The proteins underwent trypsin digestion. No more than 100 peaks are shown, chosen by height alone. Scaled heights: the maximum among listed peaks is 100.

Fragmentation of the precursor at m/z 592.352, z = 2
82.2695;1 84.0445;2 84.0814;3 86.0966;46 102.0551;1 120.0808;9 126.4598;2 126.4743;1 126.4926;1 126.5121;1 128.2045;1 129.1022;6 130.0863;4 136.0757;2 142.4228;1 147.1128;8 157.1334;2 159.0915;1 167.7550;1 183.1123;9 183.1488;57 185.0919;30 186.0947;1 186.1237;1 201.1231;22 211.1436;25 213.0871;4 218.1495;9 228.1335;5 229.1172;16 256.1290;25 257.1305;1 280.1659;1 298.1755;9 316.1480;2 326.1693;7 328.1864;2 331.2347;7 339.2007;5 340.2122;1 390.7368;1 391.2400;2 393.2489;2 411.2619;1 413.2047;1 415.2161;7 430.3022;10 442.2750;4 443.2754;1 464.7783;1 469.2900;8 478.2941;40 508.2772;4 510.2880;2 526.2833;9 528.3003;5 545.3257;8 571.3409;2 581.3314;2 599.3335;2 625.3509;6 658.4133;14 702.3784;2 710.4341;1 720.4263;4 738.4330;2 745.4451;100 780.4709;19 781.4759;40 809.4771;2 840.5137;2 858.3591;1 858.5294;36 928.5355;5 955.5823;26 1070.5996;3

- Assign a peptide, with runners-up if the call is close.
  IDPLSLDVLAK [confident]

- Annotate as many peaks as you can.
  y7+ = 745.4451, int PL-CO = 183.1488, Imm-L/I = 86.0966, y9++ = 478.2941, y8+ = 858.5294, int DP-CO = 185.0919, y9+ = 955.5823, int PL = 211.1436, a2+ = 201.1231, b2+ = 229.1172, y6+ = 658.4133, y4+ = 430.3022, y2+ = 218.1495, b5+ = 526.2833, a3+ = 298.1755, y5+ = 545.3257, y9-H2O++ = 469.2900, y1+ = 147.1128, y3+ = 331.2347, b3+ = 326.1693, int SLDV = 415.2161, int PLSLDV = 625.3509, y1-H2O+ = 129.1022, y5-NH3+ = 528.3003, y1-NH3+ = 130.0863, int DP = 213.0871, b5-H2O+ = 508.2772, y10+ = 1070.5996, Imm-K-NH3 = 84.0814, int LDV = 328.1864, int SLD = 316.1480, y8-H2O+ = 840.5137, int DPLS = 413.2047, int PLSL = 411.2619, int DP-CO isotope = 186.0947

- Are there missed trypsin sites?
  Missed sites: 0.

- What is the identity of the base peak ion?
  The peak at m/z 745.4451 belongs to y7+, i.e. the last 7 residues (SLDVLAK), charge 1+.

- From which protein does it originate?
  T-complex protein 1 subunit zeta (SMACR_06051, A0A8S8ZLC5), residues 298 to 308.